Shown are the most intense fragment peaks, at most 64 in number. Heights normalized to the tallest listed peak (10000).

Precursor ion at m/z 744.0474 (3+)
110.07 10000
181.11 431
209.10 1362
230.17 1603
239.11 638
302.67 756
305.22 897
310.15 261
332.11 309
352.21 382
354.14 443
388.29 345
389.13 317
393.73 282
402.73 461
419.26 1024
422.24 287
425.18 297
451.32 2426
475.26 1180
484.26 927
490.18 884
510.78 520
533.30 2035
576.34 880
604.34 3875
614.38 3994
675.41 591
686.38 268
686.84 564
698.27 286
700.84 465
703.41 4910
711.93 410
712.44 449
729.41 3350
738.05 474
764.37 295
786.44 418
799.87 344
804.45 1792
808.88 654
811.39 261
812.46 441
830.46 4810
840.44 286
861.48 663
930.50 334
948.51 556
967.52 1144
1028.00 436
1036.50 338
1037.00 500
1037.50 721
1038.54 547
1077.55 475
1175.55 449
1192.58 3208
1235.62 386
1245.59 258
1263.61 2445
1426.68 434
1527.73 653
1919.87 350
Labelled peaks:
  110.07 immonium H
  181.11 int AH-CO
  209.10 int AH
  239.11 int HT
  305.22 whole tag
  310.15 int AHT
  332.11 int SED
  354.14 int HTD
  389.13 int GSED
  419.26 b(1)
  425.18 int DAHT
  451.32 y(1)
  475.26 y(5)-H2O^2
  484.26 y(5)^2
  510.78 y(6)-H2O^2
  533.30 b(2)
  576.34 a(3)
  604.34 b(3)
  614.38 y(2)
  675.41 a(4)
  686.38 b(4)-NH3
  700.84 b(11)^2
  703.41 b(4)
  729.41 y(3)
  738.05 parent-H2O^3
  764.37 y(11)^2
  786.44 b(5)-H2O
  799.87 b(13)-H2O^2
  804.45 b(5)
  808.88 b(13)^2
  830.46 y(4)
  861.48 b(6)
  930.50 b(7)-H2O
  948.51 b(7)
  967.52 y(5)
  1038.54 y(6)
  1077.55 b(8)
  1175.55 b(9)-NH3
  1192.58 b(9)
  1235.62 a(10)
  1263.61 b(10)
  1426.68 y(10)
  1527.73 y(11)
Candidate sequences:
  [TMTpro]-NNAVTGSEDAHTDYK[TMTpro]	confident
Modified residues: a TMTpro tag on the N-terminus and a TMTpro tag on K15; Calculated monoisotopic mass: 2229.1159 Da; Mass error: +2.0 ppm; Source protein: UDP-N-acetylglucosamine transferase subunit ALG13 (ALG13, Q9NP73); Position in protein: 397-411; Protein's organism: Homo sapiens; Order not fixed by the main ion series: none

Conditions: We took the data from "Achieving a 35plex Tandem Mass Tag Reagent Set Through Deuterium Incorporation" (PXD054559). Organism of origin: Homo sapiens. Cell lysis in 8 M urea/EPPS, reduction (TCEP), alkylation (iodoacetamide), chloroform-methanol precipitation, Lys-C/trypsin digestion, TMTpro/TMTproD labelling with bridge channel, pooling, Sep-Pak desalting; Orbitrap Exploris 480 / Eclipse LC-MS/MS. Sample details: material: cells. Digestion enzyme: trypsin. Tandem mass spectra were obtained by HCD.